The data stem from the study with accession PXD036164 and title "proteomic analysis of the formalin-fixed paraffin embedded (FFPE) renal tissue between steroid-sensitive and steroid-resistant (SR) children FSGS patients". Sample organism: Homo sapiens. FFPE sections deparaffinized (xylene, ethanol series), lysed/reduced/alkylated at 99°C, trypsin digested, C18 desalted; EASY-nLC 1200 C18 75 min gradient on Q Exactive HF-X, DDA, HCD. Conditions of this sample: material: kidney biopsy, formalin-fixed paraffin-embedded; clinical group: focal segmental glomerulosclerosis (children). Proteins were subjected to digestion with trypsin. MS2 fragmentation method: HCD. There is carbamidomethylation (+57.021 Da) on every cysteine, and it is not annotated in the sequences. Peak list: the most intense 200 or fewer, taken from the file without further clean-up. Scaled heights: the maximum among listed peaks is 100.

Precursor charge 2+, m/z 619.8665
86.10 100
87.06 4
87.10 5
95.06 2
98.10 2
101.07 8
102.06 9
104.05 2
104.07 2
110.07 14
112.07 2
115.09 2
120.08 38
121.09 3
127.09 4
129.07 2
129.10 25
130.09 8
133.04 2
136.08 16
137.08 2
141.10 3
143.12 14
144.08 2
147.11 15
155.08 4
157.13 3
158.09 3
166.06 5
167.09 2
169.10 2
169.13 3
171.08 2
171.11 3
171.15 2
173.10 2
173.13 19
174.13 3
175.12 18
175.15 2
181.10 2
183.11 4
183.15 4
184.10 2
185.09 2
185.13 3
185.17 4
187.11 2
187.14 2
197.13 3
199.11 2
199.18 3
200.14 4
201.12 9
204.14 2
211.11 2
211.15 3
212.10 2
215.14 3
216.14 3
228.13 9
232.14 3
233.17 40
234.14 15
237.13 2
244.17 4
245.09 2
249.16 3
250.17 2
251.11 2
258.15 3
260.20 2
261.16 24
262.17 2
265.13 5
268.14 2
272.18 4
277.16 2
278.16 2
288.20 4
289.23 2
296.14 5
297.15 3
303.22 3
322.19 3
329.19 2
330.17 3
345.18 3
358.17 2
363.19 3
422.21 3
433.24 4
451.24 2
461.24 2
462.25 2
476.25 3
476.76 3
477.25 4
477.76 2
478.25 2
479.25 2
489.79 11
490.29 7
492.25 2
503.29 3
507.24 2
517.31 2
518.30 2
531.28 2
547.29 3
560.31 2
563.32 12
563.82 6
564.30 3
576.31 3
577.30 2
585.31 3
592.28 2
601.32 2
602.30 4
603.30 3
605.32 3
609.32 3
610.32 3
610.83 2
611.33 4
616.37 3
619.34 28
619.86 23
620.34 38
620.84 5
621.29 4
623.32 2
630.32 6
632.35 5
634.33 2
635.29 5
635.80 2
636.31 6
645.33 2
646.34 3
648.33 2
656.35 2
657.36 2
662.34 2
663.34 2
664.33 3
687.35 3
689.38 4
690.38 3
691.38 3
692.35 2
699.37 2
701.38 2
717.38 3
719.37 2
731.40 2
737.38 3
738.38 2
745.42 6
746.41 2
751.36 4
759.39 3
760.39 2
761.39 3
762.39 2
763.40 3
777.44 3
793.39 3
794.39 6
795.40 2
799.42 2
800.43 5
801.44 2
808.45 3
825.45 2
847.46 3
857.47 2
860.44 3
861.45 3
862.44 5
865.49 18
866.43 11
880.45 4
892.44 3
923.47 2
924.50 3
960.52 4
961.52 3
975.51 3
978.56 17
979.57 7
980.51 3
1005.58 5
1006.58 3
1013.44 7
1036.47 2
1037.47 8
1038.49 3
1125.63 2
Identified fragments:
y1: 147.11
y2: 234.14
y3: 363.19
y4: 462.25
y5: 609.32
y7: 808.45
y8: 865.49
y8²⁺: 433.24
y9: 978.56
y9²⁺: 489.79
y10: 1125.63
y10²⁺: 563.32
b2: 261.16
b9: 1005.58
b9²⁺: 503.29
y1-H2O: 129.10
y1-NH3: 130.09
y2-H2O: 216.14
y3-H2O: 345.18
y8-H2O: 847.46
a2: 233.17
internal IG-CO: 143.12
internal IG: 171.11
internal IGG: 228.13
internal K[Methyl]FVE: 518.30
imm. L/I: 86.10
imm. E: 102.06
imm. F: 120.08
imm. L/I M+1: 87.10
imm. F M+1: 121.09
b2 M+1: 262.17
y9²⁺ M+1: 490.29
y10²⁺ M+1: 563.82
y9 M+1: 979.57
b9 M+1: 1006.58
Potential peptides:
#1 LFIGGK[Methyl]FVESK (good)
Monoisotopic mass: 1237.7071 Da
Error: +9.2 ppm
Cleavages seen: 9 of 10
Species: Homo sapiens
Precursor neutral mass: 1237.718 Da
Residues the ladder does not order: G5-K6